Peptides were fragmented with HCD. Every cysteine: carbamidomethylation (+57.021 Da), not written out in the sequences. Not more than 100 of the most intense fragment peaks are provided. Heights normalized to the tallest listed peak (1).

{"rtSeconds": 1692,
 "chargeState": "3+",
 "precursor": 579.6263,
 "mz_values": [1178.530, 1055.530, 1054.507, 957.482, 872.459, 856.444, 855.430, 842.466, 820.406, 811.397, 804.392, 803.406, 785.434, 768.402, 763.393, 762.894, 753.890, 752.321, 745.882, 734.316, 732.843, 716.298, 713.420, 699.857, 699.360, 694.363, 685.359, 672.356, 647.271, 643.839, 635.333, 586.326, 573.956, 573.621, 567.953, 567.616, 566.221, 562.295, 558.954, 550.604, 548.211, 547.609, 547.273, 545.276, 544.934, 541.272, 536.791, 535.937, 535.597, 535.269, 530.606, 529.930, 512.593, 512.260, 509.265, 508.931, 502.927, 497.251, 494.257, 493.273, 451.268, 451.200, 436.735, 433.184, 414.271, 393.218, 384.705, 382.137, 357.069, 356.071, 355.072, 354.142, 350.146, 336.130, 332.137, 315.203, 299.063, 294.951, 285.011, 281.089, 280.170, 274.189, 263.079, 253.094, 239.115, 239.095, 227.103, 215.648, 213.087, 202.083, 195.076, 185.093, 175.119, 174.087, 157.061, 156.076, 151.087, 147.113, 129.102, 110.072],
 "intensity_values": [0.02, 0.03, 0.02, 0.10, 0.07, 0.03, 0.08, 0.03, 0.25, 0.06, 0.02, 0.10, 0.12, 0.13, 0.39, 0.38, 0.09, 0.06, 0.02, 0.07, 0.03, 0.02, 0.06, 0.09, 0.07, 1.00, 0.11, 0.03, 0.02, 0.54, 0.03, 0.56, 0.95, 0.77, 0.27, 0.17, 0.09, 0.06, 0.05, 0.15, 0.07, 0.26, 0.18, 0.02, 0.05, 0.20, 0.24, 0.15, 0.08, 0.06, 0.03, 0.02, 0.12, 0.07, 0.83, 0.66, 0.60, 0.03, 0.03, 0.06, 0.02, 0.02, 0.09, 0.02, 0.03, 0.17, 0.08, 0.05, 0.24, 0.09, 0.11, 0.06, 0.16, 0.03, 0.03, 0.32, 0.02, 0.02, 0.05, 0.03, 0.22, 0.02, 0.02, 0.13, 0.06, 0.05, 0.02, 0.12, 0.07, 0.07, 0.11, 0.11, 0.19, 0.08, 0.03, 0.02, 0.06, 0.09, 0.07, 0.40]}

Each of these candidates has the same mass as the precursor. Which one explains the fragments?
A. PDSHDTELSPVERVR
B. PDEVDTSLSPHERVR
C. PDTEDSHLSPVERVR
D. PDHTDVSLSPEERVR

Answer: D, PDHTDVSLSPEERVR. Tally of matched b and y ions: 8 for A, 8 for B, 8 for C and 20 for D.

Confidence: 99%
Fragment annotation: 110.07: imm. H; 175.12: y1; 185.09: a2; 195.08: b2-18; 213.09: b2; 215.65: y3^2; 227.10: int PE; 239.12: int HT; 253.09: int DH; 274.19: y2; 280.17: y4^2; 332.14: b3-18; 336.13: int DHT-18; 350.15: b3; 354.14: int DHT; 384.71: y6-17^2; 393.22: y6^2; 433.18: b4-18; 436.74: y7^2; 493.27: y8^2; 508.93: y13^3; 509.27: y13^3 13C; 536.79: y9^2; 547.27: y14^3; 547.61: y14^3 13C; 548.21: b5-18; 566.22: b5; 573.62: parent-18^3; 573.96: parent-18^3 13C; 586.33: y10^2; 643.84: y11^2; 685.36: y12-18^2; 694.36: y12^2; 734.32: b7-18; 752.32: b7; 753.89: y13-18^2; 762.89: y13^2; 763.39: y13^2 13C; 768.40: y6-17; 785.43: y6; 811.40: y14-18^2; 820.41: y14^2; 855.43: y7-17; 872.46: y7; 1178.53: b11